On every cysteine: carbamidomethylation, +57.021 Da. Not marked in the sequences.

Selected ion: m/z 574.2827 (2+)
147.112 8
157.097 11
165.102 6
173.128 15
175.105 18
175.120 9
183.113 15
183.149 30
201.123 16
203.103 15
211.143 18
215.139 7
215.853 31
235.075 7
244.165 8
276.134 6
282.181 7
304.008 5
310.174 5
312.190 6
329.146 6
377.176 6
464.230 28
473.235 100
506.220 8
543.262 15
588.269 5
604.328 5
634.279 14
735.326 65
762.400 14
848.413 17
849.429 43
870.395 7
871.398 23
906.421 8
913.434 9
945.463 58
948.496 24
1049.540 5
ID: TTPLTQESDR 0.99
Modifications: none; Error: -0.7 ppm; Matched intensity: 57%; Protein match: Exportin 7 (XPO7, A0A3Q1MPR1); Order not shown by the fragments: S8-D9
Assignments:
| m/z | ion |
|---|---|
| 473.235 | y8^2 |
| 735.326 | y6 |
| 945.463 | y8 |
| 183.149 | internal PL-28 |
| 464.230 | y8-18^2 |
| 211.143 | internal PL |
| 175.105 | a2 |
| 848.413 | y7 |
| 203.103 | b2 |
| 634.279 | y5 |
| 175.120 | y1 |
| 506.220 | y4 |
| 215.139 | internal LT |
| 377.176 | y3 |
| 312.190 | internal TPL |

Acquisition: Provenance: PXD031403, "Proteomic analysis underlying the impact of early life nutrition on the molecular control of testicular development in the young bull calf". Biological source: Bos taurus. Experimental condition: material: testes parenchyma. The peptides result from digestion with trypsin. Which instrument and fragmentation? Q Exactive and HCD.